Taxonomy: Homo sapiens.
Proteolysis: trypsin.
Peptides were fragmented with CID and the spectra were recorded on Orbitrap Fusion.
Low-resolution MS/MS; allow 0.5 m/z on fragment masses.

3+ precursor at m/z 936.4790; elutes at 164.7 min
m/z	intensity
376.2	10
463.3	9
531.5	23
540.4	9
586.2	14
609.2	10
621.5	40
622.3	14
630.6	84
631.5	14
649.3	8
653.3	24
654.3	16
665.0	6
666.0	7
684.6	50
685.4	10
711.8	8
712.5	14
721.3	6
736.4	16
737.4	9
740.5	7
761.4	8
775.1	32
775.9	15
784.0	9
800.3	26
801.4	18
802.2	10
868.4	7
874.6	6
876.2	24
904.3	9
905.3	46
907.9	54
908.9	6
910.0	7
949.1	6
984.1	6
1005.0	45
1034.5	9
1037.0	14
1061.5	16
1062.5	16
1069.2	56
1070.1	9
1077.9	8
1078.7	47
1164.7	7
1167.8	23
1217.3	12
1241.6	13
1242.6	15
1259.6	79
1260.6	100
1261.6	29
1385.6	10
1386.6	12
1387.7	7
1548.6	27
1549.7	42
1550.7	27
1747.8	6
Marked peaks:
y1: 376.2
y2: 463.3
y7++: 531.5
b12++: 586.2
b13++: 621.5
y9++: 630.6
y3: 649.3
b8: 653.3
b14++: 665.0
b15-H2O++: 684.6
y10++: 711.8
y4: 736.4
y4 isotope: 737.4
y11++: 740.5
b16++: 775.1
y12++: 784.0
b9: 800.3
b9 isotope: 801.4
y14++: 876.2
b21++: 1037.0
y7: 1061.5
y17-H2O++: 1069.2
y17++: 1077.9
b13 or y9-H2O: 1241.6
y9-NH3 or y21++: 1242.6
y9: 1259.6
b15: 1385.6
b16: 1548.6
Leading candidate: VPAGSAAVFPC[+57.0215]IASGYPTPDISWSK[+229.1629] (secure)
PTMs: carbamidomethylation on C11 and a TMT 6/10/11-plex tag on K25; Molecular formula: C126[13C]4H196N29[15N]O37S; Theoretical neutral mass: 2806.4203 Da; Error: -1.8 ppm; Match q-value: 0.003; Protein match: Basement membrane-specific heparan sulfate proteoglycan core protein (HSPG2, P98160); Residues: 3586-3610; Organism: Homo sapiens; Observed mass: 2806.415 Da; Order not fixed by the main ion series: V1-V8, P10-C11, P17-T18, P19-I21